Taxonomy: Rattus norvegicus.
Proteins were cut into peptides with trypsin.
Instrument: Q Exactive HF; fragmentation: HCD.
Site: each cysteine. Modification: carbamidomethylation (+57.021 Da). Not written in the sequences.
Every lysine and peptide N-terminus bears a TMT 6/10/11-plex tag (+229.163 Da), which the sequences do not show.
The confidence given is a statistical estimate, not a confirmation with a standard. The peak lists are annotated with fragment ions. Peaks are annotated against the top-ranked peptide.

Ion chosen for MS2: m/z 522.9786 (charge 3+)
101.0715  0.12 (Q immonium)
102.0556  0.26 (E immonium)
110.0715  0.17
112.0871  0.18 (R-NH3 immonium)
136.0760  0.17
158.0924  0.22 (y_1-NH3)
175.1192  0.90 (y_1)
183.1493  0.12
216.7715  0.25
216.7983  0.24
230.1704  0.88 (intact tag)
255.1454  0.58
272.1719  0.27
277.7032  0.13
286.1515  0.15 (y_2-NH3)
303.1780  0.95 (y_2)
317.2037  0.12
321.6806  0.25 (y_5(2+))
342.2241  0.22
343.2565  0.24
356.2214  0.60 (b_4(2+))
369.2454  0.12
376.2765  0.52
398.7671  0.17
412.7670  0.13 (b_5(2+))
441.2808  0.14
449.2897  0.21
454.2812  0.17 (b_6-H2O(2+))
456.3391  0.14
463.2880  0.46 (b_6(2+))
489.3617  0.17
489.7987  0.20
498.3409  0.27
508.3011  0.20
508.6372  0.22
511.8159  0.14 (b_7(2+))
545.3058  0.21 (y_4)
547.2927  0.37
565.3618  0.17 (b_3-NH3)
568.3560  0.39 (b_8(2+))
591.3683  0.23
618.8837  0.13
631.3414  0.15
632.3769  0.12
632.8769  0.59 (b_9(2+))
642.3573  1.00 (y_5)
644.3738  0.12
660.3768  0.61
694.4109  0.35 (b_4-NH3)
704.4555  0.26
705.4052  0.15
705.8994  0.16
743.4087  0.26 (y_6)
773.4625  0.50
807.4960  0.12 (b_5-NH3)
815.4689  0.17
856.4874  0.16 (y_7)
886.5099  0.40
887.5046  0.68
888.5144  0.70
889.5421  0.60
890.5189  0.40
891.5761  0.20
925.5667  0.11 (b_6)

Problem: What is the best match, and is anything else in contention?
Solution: RPVEITPLEQR (0.99)

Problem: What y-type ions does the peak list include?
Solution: y1, y2, y4, y5, y6 and y7.

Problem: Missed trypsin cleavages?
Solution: The peptide contains none.